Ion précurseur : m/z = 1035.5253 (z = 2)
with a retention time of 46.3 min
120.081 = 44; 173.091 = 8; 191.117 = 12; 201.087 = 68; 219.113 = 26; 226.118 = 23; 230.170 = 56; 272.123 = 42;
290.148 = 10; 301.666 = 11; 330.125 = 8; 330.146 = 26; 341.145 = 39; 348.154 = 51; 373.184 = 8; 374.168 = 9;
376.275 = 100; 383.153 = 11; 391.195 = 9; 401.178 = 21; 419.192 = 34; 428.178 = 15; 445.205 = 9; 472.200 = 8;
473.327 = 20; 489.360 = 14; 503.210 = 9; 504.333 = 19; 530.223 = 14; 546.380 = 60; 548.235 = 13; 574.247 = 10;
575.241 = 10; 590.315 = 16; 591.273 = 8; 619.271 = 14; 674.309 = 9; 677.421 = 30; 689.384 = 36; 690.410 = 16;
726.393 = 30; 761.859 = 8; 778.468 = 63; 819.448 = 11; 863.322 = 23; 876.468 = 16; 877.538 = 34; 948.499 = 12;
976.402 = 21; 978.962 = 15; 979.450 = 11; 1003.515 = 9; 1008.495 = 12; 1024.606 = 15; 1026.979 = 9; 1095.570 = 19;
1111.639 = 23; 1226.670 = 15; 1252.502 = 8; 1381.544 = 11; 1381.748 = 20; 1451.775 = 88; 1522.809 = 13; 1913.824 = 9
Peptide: EAFAEAPQDSFVTMGIK[TMT6plex], 99%
Formula: C90[13C]4H145N20[15N]O29S
Theoretical neutral mass: 2069.0342 Da
Precursor mass error: +0.9 ppm
Share of listed intensity explained: 72%
Bond coverage: 14 of 16
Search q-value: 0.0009
Protein match: DUF4198 domain-containing protein (DQK91_18590, A0A6P1ZCS2)
Location: 208-224
Organism: Oceanidesulfovibrio marinus
Observed mass: 2069.036 Da
Order not fixed by the main ion series: E1-A2, P7-Q8
Explained peaks:
  120.081 immonium F
  173.091 a2
  191.117 internal AF-CO
  201.087 b2
  219.113 internal AF
  226.118 internal PQ
  230.170 intact tag
  272.123 internal AEA
  290.148 internal AFA
  330.146 b3-H2O
  341.145 internal PQD
  348.154 b3
  376.275 y1
  391.195 a4
  401.178 b4-H2O
  419.192 b4
  428.178 internal PQDS
  489.360 y2
  530.223 b5-H2O
  546.380 y3
  548.235 b5
  575.241 internal PQDSF
  591.273 a6
  619.271 b6
  674.309 internal PQDSFV
  677.421 y4
  726.393 y11^2
  778.468 y5
  877.538 y6
  1024.606 y7
  1111.639 y8
  1226.670 y9
  1451.775 y11
  1522.809 y12

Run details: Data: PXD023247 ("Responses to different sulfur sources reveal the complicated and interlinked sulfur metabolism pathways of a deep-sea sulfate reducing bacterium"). Sample source (organism): Oceanidesulfovibrio marinus. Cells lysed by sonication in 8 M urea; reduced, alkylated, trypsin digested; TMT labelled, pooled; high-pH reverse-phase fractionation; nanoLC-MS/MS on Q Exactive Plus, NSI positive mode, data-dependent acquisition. Sample conditions: run type: fraction series; strain: CS1; material: cells. The sample was digested using trypsin. Instrument used: Q Exactive Plus. Fragmentation used: HCD.